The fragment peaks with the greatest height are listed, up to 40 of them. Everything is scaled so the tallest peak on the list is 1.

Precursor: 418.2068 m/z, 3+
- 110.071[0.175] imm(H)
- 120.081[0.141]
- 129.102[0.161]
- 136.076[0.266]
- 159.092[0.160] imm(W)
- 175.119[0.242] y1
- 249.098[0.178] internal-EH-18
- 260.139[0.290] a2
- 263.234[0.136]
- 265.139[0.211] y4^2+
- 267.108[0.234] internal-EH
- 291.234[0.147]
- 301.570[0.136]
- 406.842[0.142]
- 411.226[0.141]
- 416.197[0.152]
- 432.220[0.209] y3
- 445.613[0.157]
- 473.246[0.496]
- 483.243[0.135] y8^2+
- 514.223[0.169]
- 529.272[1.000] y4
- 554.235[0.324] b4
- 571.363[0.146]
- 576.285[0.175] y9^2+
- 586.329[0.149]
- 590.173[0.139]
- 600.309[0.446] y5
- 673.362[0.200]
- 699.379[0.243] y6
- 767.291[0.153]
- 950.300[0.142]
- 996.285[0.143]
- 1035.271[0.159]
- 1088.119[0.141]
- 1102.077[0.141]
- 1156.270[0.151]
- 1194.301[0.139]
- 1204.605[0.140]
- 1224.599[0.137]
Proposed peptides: {"TWEHVAPQER": 0.99}
PTMs: none; Chemical formula: C55H81N17O17; Matched intensity: 48%; Bond coverage: 7 of 9; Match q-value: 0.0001; Neutral mass: 1251.599 Da

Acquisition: The sample comes from Chlamydomonas reinhardtii. The sample: material: soluble secretome of mating gametes; extract: SDS-PAGE gel slice, tryptic digest. The proteins were cleaved with trypsin. The spectra were recorded on Orbitrap Fusion.